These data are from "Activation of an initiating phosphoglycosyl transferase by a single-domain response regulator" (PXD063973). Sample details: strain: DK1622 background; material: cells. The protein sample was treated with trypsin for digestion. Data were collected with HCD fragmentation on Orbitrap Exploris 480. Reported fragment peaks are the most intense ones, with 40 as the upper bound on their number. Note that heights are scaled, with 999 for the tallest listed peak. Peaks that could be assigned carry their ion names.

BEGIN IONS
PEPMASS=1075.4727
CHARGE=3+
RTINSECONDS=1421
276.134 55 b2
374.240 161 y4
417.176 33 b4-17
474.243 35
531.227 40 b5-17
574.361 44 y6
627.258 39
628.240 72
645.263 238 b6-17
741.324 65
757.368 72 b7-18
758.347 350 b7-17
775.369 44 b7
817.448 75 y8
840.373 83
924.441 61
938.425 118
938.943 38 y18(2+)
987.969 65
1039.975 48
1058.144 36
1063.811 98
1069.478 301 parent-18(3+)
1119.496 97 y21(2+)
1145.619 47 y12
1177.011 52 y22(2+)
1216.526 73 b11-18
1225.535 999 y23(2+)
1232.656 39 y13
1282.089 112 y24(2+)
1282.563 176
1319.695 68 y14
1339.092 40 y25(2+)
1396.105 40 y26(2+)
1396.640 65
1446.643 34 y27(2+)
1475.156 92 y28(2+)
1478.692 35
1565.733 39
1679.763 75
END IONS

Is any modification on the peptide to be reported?
Yes, it has carbamidomethylation on C10 and carbamidomethylation on C14.

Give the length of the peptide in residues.
Residue count: 30.

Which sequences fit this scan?
#1 QFGTNNLPDC[Carbamidomethyl]SNMC[Carbamidomethyl]HESSGSALNETVGIGK (confidence 0.99)

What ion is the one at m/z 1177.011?
The ion observed at m/z 1177.011 is y22(2+). It represents the last 22 residues (DCSNMCHESSGSALNETVGIGK), charge 2+.